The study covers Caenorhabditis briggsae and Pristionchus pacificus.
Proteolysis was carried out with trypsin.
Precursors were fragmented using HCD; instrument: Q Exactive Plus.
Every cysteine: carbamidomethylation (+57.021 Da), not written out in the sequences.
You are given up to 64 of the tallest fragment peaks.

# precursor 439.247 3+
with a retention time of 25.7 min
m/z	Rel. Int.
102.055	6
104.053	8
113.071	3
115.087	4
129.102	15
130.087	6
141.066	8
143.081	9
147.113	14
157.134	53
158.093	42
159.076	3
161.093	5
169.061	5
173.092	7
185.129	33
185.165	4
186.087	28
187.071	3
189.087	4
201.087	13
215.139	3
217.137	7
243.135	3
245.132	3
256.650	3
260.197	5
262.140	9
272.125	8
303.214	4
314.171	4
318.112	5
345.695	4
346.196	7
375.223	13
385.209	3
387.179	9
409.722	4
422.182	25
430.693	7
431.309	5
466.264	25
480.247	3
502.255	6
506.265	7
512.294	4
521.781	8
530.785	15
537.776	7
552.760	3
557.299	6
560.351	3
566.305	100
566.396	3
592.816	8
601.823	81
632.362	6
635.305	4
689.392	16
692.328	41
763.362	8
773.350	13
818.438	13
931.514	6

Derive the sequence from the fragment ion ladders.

Precursor: m/z 439.247; charge: 3+; neutral mass: 1314.719 Da.

y-ion series, C-terminus onward, starting at 19.018 (water plus a proton):
y1 147.113: +128.095 = K
y2 303.214: +156.101 = R
y3 431.309: +128.095 = K
y4 560.351: +129.042 = E
y5 689.392: +129.041 = E
y6 818.438: +129.046 = E
y7 931.514: +113.076 = L/I
MH+ exceeds the last y ion by 384.21, corresponding to a gap of unknown composition

Beginning at a proton (1.007), read the b ions from the N-terminus:
b2 185.129: +184.122 = a gap that could be A + L/I
b4 385.209: +200.080 = a gap that could be A + E

The steps fix (184.122 Da)(200.080 Da)LEEEKRK, where a mass stands for residues that they leave open. L stands for leucine or isoleucine, which have the same mass.

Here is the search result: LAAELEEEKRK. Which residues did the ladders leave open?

184.122: LA, 184.121 by calculation
200.080: AE, 200.080 by calculation
Peptide mass: 1314.714 Da (calculated).

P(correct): 99%
Identified fragments: 102.055 Imm-E | 115.087 int AA-CO | 129.102 y1-H2O | 130.087 y1-NH3 | 143.081 int AA | 147.113 y1 | 157.134 a2 | 173.092 int AE-CO | 185.129 b2 | 201.087 int AE | 215.139 int EL-CO | 243.135 int EL | 272.125 int AAE | 303.214 y2 | 314.171 int AEL | 385.209 b4 | 409.722 y6++ | 431.309 y3 | 466.264 y7++ | 521.781 y8-H2O++ | 530.785 y8++ | 557.299 y9-H2O++ | 560.351 y4 | 566.305 y9++ | 592.816 y10-H2O++ | 601.823 y10++ | 689.392 y5 | 818.438 y6 | 931.514 y7
Further peaks fit a co-eluting peptide: NAGEMIDK/2 at m/z 439.21, with 186.087 b2 | 262.140 y2 | 375.223 y3 | 506.265 y4 | 635.305 y5 | 692.328 y6 | 763.362 y7